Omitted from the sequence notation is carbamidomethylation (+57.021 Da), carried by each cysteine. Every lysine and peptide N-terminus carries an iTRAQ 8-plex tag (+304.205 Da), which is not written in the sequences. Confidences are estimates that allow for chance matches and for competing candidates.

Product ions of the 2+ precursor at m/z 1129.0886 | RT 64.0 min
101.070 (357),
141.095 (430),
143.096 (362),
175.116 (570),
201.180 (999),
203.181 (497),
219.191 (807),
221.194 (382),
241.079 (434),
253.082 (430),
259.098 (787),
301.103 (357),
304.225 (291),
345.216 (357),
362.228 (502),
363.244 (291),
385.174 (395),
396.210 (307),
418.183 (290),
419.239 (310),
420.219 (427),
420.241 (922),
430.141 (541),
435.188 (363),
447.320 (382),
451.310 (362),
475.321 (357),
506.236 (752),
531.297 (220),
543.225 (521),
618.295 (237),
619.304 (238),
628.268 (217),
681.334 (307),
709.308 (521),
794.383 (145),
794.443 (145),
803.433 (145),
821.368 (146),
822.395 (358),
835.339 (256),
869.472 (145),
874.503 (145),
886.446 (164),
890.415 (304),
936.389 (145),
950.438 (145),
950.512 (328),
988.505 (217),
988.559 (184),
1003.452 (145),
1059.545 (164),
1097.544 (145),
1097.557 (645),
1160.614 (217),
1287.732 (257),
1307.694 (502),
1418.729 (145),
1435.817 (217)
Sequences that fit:
#1 DECLQFTANALALAMER	0.99
Elemental formula: C89[13C]7H157N26[15N]O31S2; Mass error: +19.5 ppm; Share of listed intensity explained: 26%; Observed mass: 2256.163 Da
Peak identities: 420.241 b1+ | 506.236 y4+ | 175.116 y1+ | 709.308 b3+ | 1307.694 y12+ | 822.395 b4+ | 101.070 imm(Q) | 418.183 y3-NH3+ | 988.505 y9+ | 1160.614 y11+ | 1059.545 y10+ | 803.433 y7+ | 950.438 b5+ | 1097.544 b6+ | 1418.729 y13-NH3+

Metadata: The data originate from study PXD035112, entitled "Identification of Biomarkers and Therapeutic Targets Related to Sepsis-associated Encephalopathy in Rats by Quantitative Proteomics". Species of origin: Rattus norvegicus. Proteins were subjected to digestion with trypsin. The instrument used was TripleTOF 5600.